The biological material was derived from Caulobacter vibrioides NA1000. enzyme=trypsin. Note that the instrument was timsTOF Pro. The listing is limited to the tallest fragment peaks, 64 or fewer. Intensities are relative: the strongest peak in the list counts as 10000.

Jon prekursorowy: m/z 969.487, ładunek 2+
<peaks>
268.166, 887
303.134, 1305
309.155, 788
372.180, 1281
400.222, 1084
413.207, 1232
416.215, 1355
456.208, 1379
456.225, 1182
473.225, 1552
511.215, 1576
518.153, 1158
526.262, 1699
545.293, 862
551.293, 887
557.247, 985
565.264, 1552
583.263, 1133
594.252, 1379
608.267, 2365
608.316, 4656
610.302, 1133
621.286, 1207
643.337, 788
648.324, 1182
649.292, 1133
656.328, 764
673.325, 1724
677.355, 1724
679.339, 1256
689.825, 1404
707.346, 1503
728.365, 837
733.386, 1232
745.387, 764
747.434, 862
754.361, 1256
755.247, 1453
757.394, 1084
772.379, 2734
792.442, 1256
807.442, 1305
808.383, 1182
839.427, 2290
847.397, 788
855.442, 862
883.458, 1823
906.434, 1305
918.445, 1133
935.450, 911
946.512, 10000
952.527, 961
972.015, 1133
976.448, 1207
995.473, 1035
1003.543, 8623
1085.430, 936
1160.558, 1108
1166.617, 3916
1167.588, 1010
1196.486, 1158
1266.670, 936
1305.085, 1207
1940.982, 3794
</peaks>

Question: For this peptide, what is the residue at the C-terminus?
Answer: R, arginine.

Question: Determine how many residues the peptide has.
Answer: Length: 20 residues.

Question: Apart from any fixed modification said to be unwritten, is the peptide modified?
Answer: No modification to report.

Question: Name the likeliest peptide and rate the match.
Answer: TAQATAEVYGPGIAGGYGVR
Chance of being right: 0.99

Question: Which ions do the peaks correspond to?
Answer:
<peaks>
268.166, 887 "internal PGI"
303.134, 1305 "none"
309.155, 788 "none"
372.180, 1281 "none"
400.222, 1084 "none"
413.207, 1232 "none"
416.215, 1355 "none"
456.208, 1379 "b5-17"
456.225, 1182 "none"
473.225, 1552 "none"
511.215, 1576 "none"
518.153, 1158 "none"
526.262, 1699 "b6-18"
545.293, 862 "none"
551.293, 887 "y5"
557.247, 985 "none"
565.264, 1552 "none"
583.263, 1133 "none"
594.252, 1379 "none"
608.267, 2365 "none"
608.316, 4656 "y6"
610.302, 1133 "none"
621.286, 1207 "none"
643.337, 788 "none"
648.324, 1182 "none"
649.292, 1133 "none"
656.328, 764 "none"
673.325, 1724 "b7"
677.355, 1724 "none"
679.339, 1256 "y7"
689.825, 1404 "none"
707.346, 1503 "none"
728.365, 837 "none"
733.386, 1232 "y15^2+"
745.387, 764 "none"
747.434, 862 "none"
754.361, 1256 "b8-18"
755.247, 1453 "none"
757.394, 1084 "none"
772.379, 2734 "b8"
792.442, 1256 "y8"
807.442, 1305 "none"
808.383, 1182 "none"
839.427, 2290 "none"
847.397, 788 "none"
855.442, 862 "none"
883.458, 1823 "y18^2+"
906.434, 1305 "none"
918.445, 1133 "none"
935.450, 911 "b9"
946.512, 10000 "y10"
952.527, 961 "none"
972.015, 1133 "none"
976.448, 1207 "none"
995.473, 1035 "none"
1003.543, 8623 "y11"
1085.430, 936 "none"
1160.558, 1108 "none"
1166.617, 3916 "y12"
1167.588, 1010 "none"
1196.486, 1158 "none"
1266.670, 936 "none"
1305.085, 1207 "none"
1940.982, 3794 "none"
</peaks>

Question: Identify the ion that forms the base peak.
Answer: The peak at m/z 946.512 belongs to y10, i.e. the last 10 residues (PGIAGGYGVR), charge 1+.